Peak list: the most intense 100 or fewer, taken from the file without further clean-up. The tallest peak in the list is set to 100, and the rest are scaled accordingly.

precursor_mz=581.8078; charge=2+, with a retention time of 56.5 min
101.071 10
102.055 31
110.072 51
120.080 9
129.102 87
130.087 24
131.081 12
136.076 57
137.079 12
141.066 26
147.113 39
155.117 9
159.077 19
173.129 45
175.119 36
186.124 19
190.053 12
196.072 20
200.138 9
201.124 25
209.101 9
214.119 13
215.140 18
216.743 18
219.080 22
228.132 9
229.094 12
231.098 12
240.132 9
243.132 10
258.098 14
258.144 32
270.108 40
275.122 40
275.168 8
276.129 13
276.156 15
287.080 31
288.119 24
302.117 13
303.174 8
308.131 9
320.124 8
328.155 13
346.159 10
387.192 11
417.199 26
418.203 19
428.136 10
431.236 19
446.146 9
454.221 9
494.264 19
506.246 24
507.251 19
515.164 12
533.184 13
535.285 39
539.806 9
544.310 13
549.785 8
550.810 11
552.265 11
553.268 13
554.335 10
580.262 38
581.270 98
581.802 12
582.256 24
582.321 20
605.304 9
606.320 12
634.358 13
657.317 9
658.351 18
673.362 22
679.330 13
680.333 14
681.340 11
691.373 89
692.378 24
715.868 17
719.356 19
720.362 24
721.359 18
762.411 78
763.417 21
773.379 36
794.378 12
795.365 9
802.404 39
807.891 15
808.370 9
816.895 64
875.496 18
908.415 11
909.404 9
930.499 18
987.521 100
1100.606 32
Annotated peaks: y1 (175.119), y5 (535.285), y6 (634.358), y7 (691.373), y8 (762.411), y9 (875.496), b2 (159.077), b3 (288.119), y7-H2O (673.362), y10-NH3 (987.521), y10-NH3++ (494.264), b2-H2O (141.066), b3-H2O (270.108), a2 (131.081), internal GVT (258.144), imm E (102.055), y7 isotope (692.378), y8 isotope (763.417)
Interpretation: GTELAGVTTTGR (confident, 99%)
Modifications: none
Calculated mass: 1161.5990 Da
Share of listed intensity explained: 29%
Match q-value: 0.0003
Protein: Solute carrier family 22 member 23 (SLC22A23, A1A5C7)
Protein positions: 134-145
Taxon: Homo sapiens
Observed mass: 1161.601 Da
Order taken from the database: G1-T2, T8-G11
Another precursor seems to contribute: LSDDNTIGKEEIQQR (3+, m/z 582.63): b2 (201.124), y3 (431.236), y6 (802.404), y7 (930.499), y9 (1100.606)

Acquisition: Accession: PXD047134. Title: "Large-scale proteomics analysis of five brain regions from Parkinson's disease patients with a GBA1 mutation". Sample from Homo sapiens. The sample: material: brain tissue; clinical group: idiopathic Parkinson's disease. The proteins had been digested by trypsin. Spectra were recorded on Q Exactive HF using HCD fragmentation.